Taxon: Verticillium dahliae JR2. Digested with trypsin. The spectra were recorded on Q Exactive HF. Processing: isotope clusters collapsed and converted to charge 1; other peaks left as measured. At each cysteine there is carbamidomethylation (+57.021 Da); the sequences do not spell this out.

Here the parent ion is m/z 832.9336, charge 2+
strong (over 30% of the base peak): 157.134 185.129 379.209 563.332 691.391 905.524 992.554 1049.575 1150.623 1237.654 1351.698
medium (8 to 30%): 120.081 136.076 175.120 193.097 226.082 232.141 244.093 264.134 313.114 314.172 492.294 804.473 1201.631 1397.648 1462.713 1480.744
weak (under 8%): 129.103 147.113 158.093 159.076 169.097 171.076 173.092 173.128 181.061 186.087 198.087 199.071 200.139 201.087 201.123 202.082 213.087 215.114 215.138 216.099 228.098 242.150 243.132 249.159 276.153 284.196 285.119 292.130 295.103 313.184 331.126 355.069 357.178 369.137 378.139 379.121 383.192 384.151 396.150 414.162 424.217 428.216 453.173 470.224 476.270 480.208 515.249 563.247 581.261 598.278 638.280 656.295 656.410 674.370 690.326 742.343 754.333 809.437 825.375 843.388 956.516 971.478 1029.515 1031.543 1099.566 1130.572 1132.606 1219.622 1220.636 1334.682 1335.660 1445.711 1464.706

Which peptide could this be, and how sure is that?
1) AIENSTGSTIQAIFGR (99%)

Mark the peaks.
* 120.081 = imm F
* 157.134 = a2+
* 158.093 = y1-NH3+
* 159.076 = internal-TG
* 175.120 = y1+
* 185.129 = b2+
* 202.082 = internal-NS
* 215.114 = y2-NH3+
* 215.138 = internal-TI
* 216.099 = internal-EN-CO
* 226.082 = internal-EN-H2O
* 232.141 = y2+
* 242.150 = internal-IQ
* 244.093 = internal-EN
* 313.114 = internal-ENS-H2O
* 314.172 = b3+
* 331.126 = internal-ENS
* 357.178 = internal-IEN
* 379.209 = y3+
* 428.216 = b4+
* 492.294 = y4+
* 515.249 = b5+
* 563.332 = y5+
* 598.278 = b6-H2O+
* 656.295 = b7-NH3+
* 674.370 = y6-NH3+
* 691.391 = y6+
* 742.343 = b8-H2O+
* 804.473 = y7+
* 843.388 = b9-H2O+
* 905.524 = y8+
* 992.554 = y9+
* 1049.575 = y10+
* 1132.606 = y11-H2O+
* 1150.623 = y11+
* 1220.636 = y12-NH3+
* 1237.654 = y12+
* 1334.682 = y13-NH3+
* 1351.698 = y13+
* 1480.744 = y14+